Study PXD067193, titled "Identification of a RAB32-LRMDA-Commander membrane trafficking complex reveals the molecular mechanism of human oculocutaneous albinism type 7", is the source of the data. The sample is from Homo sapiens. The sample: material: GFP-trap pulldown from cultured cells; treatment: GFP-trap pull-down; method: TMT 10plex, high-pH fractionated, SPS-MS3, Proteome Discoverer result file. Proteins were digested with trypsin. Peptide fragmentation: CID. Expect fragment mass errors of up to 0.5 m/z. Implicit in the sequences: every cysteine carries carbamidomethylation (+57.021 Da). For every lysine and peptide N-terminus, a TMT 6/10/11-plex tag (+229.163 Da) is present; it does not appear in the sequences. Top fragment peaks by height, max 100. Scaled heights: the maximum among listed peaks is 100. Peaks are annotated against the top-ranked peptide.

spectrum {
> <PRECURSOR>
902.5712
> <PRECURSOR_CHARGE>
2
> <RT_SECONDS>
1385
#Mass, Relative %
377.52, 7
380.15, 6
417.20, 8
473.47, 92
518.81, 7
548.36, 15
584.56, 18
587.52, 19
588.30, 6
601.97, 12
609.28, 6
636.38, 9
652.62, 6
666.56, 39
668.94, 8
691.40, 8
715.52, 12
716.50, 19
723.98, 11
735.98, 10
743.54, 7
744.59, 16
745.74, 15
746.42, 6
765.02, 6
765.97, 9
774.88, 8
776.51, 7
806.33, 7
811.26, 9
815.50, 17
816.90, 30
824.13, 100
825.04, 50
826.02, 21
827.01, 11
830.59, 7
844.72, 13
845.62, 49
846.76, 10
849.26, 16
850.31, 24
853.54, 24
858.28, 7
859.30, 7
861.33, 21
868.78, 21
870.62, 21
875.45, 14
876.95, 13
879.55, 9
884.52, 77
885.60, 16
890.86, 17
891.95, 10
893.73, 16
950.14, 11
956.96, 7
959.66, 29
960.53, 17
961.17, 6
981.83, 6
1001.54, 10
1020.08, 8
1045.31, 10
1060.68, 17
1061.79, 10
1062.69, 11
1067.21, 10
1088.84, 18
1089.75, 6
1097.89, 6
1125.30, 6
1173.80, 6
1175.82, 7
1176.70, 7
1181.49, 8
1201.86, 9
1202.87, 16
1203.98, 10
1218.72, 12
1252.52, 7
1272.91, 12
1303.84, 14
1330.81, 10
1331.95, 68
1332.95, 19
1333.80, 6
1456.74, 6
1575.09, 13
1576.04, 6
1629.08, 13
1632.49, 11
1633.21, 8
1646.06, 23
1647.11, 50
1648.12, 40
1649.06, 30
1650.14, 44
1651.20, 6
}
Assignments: [(473.47, "y2"), (959.66, "y4"), (1088.84, "y5"), (587.52, "b1"), (716.50, "b2"), (845.62, "b3"), (1202.87, "b4"), (1331.95, "b5"), (666.56, "b5(2+)"), (893.73, "precursor-18(2+)"), (846.76, "b3 iso1"), (960.53, "y4 iso1"), (1089.75, "y5 iso1"), (1203.98, "b4 iso1"), (1332.95, "b5 iso1")]
Possible sequences: {"KEEKEPK": "fairly high, 90%"}
PTMs: only the fixed ones
Precursor error: +0.1 ppm
Precursor neutral mass: 1803.128 Da
Order not shown by the fragments: P6-K7